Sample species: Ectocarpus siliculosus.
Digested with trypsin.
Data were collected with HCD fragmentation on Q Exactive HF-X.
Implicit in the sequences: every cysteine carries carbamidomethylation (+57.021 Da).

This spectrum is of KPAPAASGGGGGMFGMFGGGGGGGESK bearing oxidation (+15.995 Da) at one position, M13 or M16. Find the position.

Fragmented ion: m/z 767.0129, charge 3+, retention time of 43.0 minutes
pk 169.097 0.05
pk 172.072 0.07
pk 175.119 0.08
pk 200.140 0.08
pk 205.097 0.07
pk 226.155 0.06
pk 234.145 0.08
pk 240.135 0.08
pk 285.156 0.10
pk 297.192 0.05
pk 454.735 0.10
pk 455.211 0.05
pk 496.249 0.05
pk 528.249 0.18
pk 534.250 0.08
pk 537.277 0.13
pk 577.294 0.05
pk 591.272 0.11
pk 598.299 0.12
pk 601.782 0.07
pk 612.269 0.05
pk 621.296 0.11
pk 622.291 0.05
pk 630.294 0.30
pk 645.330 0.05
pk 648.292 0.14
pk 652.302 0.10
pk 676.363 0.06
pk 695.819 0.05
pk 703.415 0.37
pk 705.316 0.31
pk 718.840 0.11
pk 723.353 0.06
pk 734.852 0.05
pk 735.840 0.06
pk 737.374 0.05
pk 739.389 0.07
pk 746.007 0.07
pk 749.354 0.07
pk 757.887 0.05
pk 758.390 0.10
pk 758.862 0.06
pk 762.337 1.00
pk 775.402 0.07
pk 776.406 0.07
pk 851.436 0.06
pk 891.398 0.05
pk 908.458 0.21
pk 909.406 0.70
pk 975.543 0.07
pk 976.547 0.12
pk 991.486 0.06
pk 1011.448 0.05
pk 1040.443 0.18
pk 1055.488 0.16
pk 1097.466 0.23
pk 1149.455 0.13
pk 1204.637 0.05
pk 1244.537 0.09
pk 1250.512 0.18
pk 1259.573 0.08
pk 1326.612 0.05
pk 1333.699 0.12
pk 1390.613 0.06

Site = M13; peptide = KPAPAASGGGGGM(ox)FGMFGGGGGGGESK. On the basis of b13 2+ at 528.249, y12 at 1040.443 and y13 at 1097.466, the site that fits is M13, not M16.

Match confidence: 99%
Fragment assignments:
169.097	internal-PA
172.072	internal-GGG
205.097	internal-FG
226.155	b2
234.145	y2
240.135	internal-APA
297.192	b3
454.735	b12 2+
455.211	y11 2+
528.249	b13 2+
534.250	y6
591.272	y7
601.782	b14 2+
621.296	b15-H2O 2+
630.294	b15 2+
648.292	y8
695.819	b16 2+
705.316	y9
762.337	y10
776.406	b10-H2O
851.436	b11
891.398	y11-H2O
908.458	b12
909.406	y11
1040.443	y12
1055.488	b13
1097.466	y13
1244.537	y14
1259.573	b15
1390.613	b16